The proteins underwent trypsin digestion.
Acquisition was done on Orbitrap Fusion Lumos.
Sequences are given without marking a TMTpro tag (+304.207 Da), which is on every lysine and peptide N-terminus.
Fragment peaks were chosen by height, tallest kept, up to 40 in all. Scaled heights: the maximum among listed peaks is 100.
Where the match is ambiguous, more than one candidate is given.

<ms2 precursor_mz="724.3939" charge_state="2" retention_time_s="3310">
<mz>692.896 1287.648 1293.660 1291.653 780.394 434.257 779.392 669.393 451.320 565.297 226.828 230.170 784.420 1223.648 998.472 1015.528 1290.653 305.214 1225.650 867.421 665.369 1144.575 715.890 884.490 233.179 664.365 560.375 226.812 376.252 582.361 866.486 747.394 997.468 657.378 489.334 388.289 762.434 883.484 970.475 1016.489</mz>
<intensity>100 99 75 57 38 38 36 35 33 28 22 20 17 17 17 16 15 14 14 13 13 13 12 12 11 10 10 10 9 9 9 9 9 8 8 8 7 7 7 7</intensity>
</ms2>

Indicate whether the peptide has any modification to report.
Nope.

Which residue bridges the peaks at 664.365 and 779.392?
A residue mass of 115.027, that of aspartate (D), matches the observed gap of 115.027.

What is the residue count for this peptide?
It contains 7 residues.

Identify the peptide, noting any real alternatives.
EMVDSMK
Chance of being right: 99%

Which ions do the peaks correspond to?
305.214 (whole tag), 434.257 (b1), 451.320 (y1), 565.297 (b2), 582.361 (y2), 664.365 (b3), 669.393 (y3), 779.392 (b4), 784.420 (y4), 883.484 (y5), 997.468 (b6)

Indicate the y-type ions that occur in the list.
y1, y2, y3, y4 and y5.

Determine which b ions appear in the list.
b1, b2, b3, b4 and b6.

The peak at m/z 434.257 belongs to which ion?
The peak at m/z 434.257 is b1: the first residue (E), charge 1+.